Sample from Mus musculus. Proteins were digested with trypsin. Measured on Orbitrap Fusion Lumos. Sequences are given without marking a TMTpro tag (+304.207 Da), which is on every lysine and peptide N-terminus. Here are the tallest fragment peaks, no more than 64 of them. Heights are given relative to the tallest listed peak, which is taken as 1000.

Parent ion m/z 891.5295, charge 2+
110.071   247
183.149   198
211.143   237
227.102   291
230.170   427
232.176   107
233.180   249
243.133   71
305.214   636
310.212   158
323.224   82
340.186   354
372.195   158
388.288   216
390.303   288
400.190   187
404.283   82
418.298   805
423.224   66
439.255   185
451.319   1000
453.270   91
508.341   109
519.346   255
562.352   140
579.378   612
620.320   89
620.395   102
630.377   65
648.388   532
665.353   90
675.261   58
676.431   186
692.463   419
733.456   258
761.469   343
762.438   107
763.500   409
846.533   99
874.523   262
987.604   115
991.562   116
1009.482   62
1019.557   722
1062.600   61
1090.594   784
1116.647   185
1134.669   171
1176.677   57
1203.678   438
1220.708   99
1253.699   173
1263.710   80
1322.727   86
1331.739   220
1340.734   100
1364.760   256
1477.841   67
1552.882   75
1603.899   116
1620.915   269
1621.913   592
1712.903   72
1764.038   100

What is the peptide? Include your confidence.
LTELEEALQK
Probability: 99%
Other possibilities: nothing close

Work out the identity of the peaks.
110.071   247 none
183.149   198 none
211.143   237 none
227.102   291 none
230.170   427 none
232.176   107 none
233.180   249 none
243.133   71 EL internal
305.214   636 intact tag
310.212   158 none
323.224   82 none
340.186   354 none
372.195   158 none
388.288   216 none
390.303   288 a1
400.190   187 none
404.283   82 none
418.298   805 b1
423.224   66 none
439.255   185 none
451.319   1000 y1
453.270   91 none
508.341   109 none
519.346   255 b2
562.352   140 y2-NH3
579.378   612 y2
620.320   89 none
620.395   102 a3
630.377   65 b3-H2O
648.388   532 b3
665.353   90 none
675.261   58 none
676.431   186 none
692.463   419 y3
733.456   258 none
761.469   343 b4
762.438   107 none
763.500   409 y4
846.533   99 none
874.523   262 y5-H2O
987.604   115 none
991.562   116 a6
1009.482   62 none
1019.557   722 b6
1062.600   61 a7
1090.594   784 b7
1116.647   185 none
1134.669   171 y7
1176.677   57 none
1203.678   438 b8
1220.708   99 none
1253.699   173 none
1263.710   80 y8
1322.727   86 none
1331.739   220 b9
1340.734   100 none
1364.760   256 y9
1477.841   67 none
1552.882   75 none
1603.899   116 none
1620.915   269 none
1621.913   592 none
1712.903   72 none
1764.038   100 none